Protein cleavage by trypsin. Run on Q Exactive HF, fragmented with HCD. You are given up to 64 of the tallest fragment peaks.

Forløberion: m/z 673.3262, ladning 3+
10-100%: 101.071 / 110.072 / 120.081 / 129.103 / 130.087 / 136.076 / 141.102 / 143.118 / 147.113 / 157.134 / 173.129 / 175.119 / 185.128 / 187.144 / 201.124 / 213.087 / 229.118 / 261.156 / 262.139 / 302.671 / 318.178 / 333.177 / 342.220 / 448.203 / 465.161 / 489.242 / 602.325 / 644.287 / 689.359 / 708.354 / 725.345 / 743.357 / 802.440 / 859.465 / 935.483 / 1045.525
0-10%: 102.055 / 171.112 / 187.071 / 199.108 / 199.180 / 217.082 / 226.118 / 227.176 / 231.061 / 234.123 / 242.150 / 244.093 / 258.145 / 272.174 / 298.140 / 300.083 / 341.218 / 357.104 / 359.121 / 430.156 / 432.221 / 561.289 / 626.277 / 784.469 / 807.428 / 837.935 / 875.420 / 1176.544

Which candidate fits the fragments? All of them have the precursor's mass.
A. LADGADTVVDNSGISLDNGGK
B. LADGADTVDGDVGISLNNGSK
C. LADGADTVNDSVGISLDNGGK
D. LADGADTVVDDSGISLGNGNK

It is D, LADGADTVVDDSGISLGNGNK. For the b and y ions, the match counts are 6 for A, 4 for B, 5 for C and 13 for D.

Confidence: high
Identified fragments:
  689.359 y(7)
  129.103 y(1)-H2O
  489.242 y(5)
  147.113 y(1)
  157.134 a(2)
  602.325 y(6)
  859.465 y(9)
  130.087 y(1)-NH3
  743.357 b(8)
  185.128 b(2)
  725.345 b(8)-H2O
  318.178 y(3)
  802.440 y(8)
  261.156 y(2)
  644.287 b(7)
  359.121 DGAD internal
  626.277 b(7)-H2O
  258.145 SGI internal
  244.093 ADG internal
  432.221 y(4)
  1176.544 y(12)